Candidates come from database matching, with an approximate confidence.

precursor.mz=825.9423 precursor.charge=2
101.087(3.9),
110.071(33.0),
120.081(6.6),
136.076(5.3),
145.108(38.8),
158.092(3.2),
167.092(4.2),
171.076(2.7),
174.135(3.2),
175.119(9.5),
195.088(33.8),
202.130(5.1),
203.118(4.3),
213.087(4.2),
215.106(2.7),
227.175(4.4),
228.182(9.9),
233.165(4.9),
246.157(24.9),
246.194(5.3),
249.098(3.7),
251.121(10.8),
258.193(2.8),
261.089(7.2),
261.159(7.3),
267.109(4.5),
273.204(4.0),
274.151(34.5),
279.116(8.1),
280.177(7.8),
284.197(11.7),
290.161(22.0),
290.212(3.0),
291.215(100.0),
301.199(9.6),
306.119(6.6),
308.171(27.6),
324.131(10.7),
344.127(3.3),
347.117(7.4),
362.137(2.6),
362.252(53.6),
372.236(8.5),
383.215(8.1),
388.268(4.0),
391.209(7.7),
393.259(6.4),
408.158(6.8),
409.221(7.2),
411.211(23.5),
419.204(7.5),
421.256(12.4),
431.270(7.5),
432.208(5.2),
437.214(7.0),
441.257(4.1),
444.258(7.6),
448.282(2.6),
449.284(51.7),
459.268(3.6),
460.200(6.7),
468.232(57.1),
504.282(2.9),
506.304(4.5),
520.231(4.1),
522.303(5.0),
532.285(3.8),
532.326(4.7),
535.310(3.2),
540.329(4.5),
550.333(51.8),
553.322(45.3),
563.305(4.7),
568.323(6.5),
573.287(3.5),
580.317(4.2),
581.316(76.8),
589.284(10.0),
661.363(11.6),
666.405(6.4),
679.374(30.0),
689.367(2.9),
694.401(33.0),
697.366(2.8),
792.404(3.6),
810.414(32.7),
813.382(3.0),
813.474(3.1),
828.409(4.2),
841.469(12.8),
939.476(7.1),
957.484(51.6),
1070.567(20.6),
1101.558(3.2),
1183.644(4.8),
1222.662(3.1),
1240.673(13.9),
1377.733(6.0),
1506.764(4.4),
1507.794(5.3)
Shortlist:
1. [iTRAQ4plex]-EHGLIFMETSAK[iTRAQ4plex] (prob. 99%)
Molecular formula: C68[13C]6H119N17[15N]2O21S
Precursor mass error: +0.6 ppm
Backbone bonds with an ion: 11 of 11
Neutral mass: 1649.870 Da
Ions assigned: 291.215: y1 | 581.316: b4 | 468.232: b3 | 362.252: y2 | 550.333: y4 | 449.284: y3 | 957.484: y7 | 553.322: a4 | 145.108: cleaved tag | 274.151: b1 | 195.088: int(HG) | 694.401: b5 | 110.071: Imm-H | 810.414: y6 | 679.374: y5 | 308.171: int(HGL) | 246.157: a1 | 411.211: b2 | 1070.567: y8 | 1240.673: y10 | 841.469: b6 | 421.256: int(HGLI) | 284.197: int(GLI) | 661.363: y5-H2O | 251.121: int(FM-CO) | 279.116: int(FM) | 383.215: a2 | 431.270: y3-H2O | 261.159: int(IF) | 261.089: int(ME) | 939.476: y7-H2O | 408.158: int(FME) | 120.081: Imm-F | 666.405: a5 | 1377.733: y11 | 233.165: int(IF-CO) | 1183.644: y9 | 532.326: y4-H2O | 563.305: b4-H2O | 227.175: int(LI) | 167.092: int(HG-CO) | 273.204: y1-H2O | 792.404: y6-H2O | 344.127: int(MET-H2O) | 1101.558: b8 | 1222.662: y10-H2O | 813.474: a6 | 689.367: y11++ | 362.137: int(MET)

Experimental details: The sample under study is from Mus musculus. Conditions of this sample: material: sperm; itraq mix: Cmtm4 knockout and wild type. The proteins underwent trypsin digestion. Measurements were performed with Q Exactive as the instrument.